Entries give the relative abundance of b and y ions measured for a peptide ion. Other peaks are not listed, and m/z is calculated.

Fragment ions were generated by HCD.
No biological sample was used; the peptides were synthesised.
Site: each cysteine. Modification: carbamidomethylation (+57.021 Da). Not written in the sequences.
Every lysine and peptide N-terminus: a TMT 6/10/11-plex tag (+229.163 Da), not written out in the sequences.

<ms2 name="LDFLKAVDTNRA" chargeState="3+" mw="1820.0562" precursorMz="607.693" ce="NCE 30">
<mzs>246.156 343.254 360.199 458.281 461.247 538.349 552.322 573.868 576.274 605.350 608.864 623.402 675.342 680.916 682.398 718.434 739.912 746.379 788.461</mzs>
<intensities>1 10 1 47 92 23 5 19 8 6 30 24 3 100 48 4 10 5 6</intensities>
<annotation>"y2" "b1" "y3" "b2" "y4" "b5++" "y8++" "b6++" "y5" "b3" "y9++" "b7++" "y6" "b8++" "y10++" "b4" "y11++" "y7" "b10++"</annotation>
</ms2>

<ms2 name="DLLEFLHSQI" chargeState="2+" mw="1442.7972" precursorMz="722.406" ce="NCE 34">
<mzs>260.160 345.197 347.193 458.281 484.251 549.313 571.365 592.829 597.336 656.859 700.408 744.404 847.476 960.560 1097.619</mzs>
<intensities>4 11 5 10 21 43 15 43 2 23 58 2 91 100 6</intensities>
<annotation>"y2" "b1" "y3" "b2" "y4" "b7++" "b3" "b8++" "y5" "b9++" "b4" "y6" "b5" "b6" "b7"</annotation>
</ms2>

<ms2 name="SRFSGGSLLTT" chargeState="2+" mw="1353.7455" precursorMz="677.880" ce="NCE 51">
<mzs>120.066 221.113 317.202 411.227 454.743 473.303 707.404 764.425 821.447 908.479 1021.563</mzs>
<intensities>100 46 71 37 58 58 12 35 77 100 13</intensities>
<annotation>"y1" "y2" "b1" "b6++" "b7++" "b2" "b4" "b5" "b6" "b7" "b8"</annotation>
</ms2>

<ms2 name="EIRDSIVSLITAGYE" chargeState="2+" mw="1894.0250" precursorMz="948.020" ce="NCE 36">
<mzs>148.060 311.124 359.213 368.145 439.182 521.808 540.230 565.324 621.866 628.398 653.314 678.408 728.932 743.425 764.451 792.962 830.457 874.493 943.541 1042.609 1129.641 1242.725 1355.810 1456.857 1527.894 1584.916</mzs>
<intensities>14 27 6 7 5 12 5 59 100 2 1 72 48 8 17 46 2 4 4 7 9 15 7 2 1 2</intensities>
<annotation>"y1" "y2" "b1" "y3" "y4" "b7++" "y5" "b8++" "b9++" "b3" "y6" "b10++" "b11++" "b4" "b12++" "b13++" "b5" "b14++" "b6" "b7" "b8" "b9" "b10" "b11" "b12" "b13"</annotation>
</ms2>

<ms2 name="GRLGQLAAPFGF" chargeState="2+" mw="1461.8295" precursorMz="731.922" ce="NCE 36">
<mzs>166.086 223.108 370.176 427.774 443.293 463.293 467.229 498.811 538.266 547.338 556.377 613.398 620.872 649.383 741.457 854.541 925.578 996.615 1240.736 1297.758</mzs>
<intensities>23 21 23 28 6 90 62 100 13 58 2 4 41 25 12 20 62 99 5 3</intensities>
<annotation>"y1" "y2" "y3" "b6++" "b2" "b7++" "y4" "b8++" "y5" "b9++" "b3" "b4" "b10++" "b11++" "b5" "b6" "b7" "b8" "b10" "b11"</annotation>
</ms2>

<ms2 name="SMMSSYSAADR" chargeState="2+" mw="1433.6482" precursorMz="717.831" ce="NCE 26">
<mzs>175.119 290.146 317.202 361.183 432.220 448.243 519.252 579.283 666.315 682.315 753.347 769.348 856.380 916.411 987.420 1003.443 1074.480 1118.460 1145.517 1260.544</mzs>
<intensities>100 4 15 3 3 12 5 13 7 4 12 7 17 12 14 12 12 20 9 80</intensities>
<annotation>"y1" "y2" "b1" "y3" "y4" "b2" "y5" "b3" "b4" "y6" "b5" "y7" "y8" "b6" "y9" "b7" "b8" "y10" "b9" "b10"</annotation>
</ms2>

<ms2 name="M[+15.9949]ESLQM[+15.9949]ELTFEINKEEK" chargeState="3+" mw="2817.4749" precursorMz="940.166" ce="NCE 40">
<mzs>376.276 377.206 496.313 505.318 506.248 553.335 593.280 609.877 634.361 674.398 706.364 747.932 798.456 834.423 854.998 919.519 991.619 1105.662 1110.501 1218.746 1347.788 1494.857 1595.905 1708.989 1838.031</mzs>
<intensities>100 16 21 57 14 29 24 53 57 21 30 43 29 31 24 19 31 69 6 39 36 26 23 7 4</intensities>
<annotation>"y1" "b1" "y4++" "y2" "b2" "y5++" "b3" "y6++" "y3" "y7++" "b4" "y8++" "y9++" "b5" "y10++" "y11++" "y4" "y5" "b7" "y6" "y7" "y8" "y9" "y10" "y11"</annotation>
</ms2>

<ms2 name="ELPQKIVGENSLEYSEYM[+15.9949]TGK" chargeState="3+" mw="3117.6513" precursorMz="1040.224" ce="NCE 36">
<mzs>359.213 376.276 433.297 472.297 527.837 534.345 584.379 633.913 662.424 681.380 697.408 726.945 783.966 827.482 844.444 884.024 948.546 973.486 1030.077 1054.666 1060.518 1073.593 1138.115 1167.750 1219.646 1223.582 1266.819 1324.188</mzs>
<intensities>82 42 56 73 54 52 69 59 22 15 12 34 46 67 18 46 100 8 34 14 15 24 33 18 12 15 19 8</intensities>
<annotation>"b1" "y1" "y2" "b2" "b5++" "y3" "b6++" "b7++" "b8++" "y4" "b4" "b9++" "b10++" "b11++" "y5" "b12++" "b13++" "y6" "b14++" "b5" "y7" "b15++" "b16++" "b6" "b17++" "y8" "b7" "y19++"</annotation>
</ms2>

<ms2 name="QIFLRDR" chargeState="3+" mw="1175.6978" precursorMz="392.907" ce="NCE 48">
<mzs>120.081 175.119 280.169 290.146 353.703 358.229 410.245 471.313 618.381</mzs>
<intensities>100 68 2 16 3 100 2 15 2</intensities>
<annotation>"imm. F" "y1" "y4++" "y2" "y5++" "b1" "y6++" "b2" "b3"</annotation>
</ms2>

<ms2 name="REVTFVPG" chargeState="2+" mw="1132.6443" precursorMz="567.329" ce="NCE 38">
<mzs>173.092 272.160 358.219 386.271 431.753 481.287 515.314 529.813 614.382 715.430 862.498 961.567</mzs>
<intensities>100 4 13 2 50 27 2 2 1 6 38 19</intensities>
<annotation>"y2" "y3" "b4++" "b1" "b5++" "b6++" "b2" "b7++" "b3" "b4" "b5" "b6"</annotation>
</ms2>

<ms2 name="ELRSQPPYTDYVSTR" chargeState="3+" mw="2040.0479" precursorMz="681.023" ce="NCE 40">
<mzs>175.119 276.167 314.703 358.219 359.213 363.199 422.248 462.267 470.774 472.297 519.301 551.264 599.791 600.832 625.330 651.356 708.870 715.430 740.357 790.401 839.936 841.405 841.928 843.489 883.452 933.975 1004.468 1101.521 1198.574 1326.632 1413.664 1416.732</mzs>
<intensities>37 5 15 9 19 9 22 9 14 11 9 3 10 8 60 5 100 15 11 14 3 22 10 9 2 4 15 35 28 2 4 7</intensities>
<annotation>"y1" "y2" "b3++" "b4++" "b1" "y3" "b5++" "y4" "b6++" "b2" "b7++" "y9++" "y10++" "b8++" "y5" "b9++" "b10++" "b4" "y6" "b11++" "b12++" "y7" "y14++" "b5" "b13++" "b14++" "y8" "y9" "y10" "y11" "y12" "b10"</annotation>
</ms2>

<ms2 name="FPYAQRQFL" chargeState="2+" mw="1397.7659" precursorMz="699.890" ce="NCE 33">
<mzs>279.170 377.239 496.779 511.775 560.809 634.343 637.355 708.392 836.450 1022.542</mzs>
<intensities>8 100 25 4 8 12 8 8 4 50</intensities>
<annotation>"y2" "b1" "b6++" "y8++" "b7++" "b8++" "b3" "b4" "b5" "y8"</annotation>
</ms2>

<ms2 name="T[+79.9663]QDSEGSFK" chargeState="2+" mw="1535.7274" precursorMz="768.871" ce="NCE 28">
<mzs>376.276 411.184 523.344 539.243 654.270 667.398 796.440 870.344 883.472 998.499 1126.558</mzs>
<intensities>67 62 23 11 76 42 14 18 100 24 43</intensities>
<annotation>"y1" "b1" "y2" "b2" "b3" "y4" "y5" "b5" "y6" "y7" "y8"</annotation>
</ms2>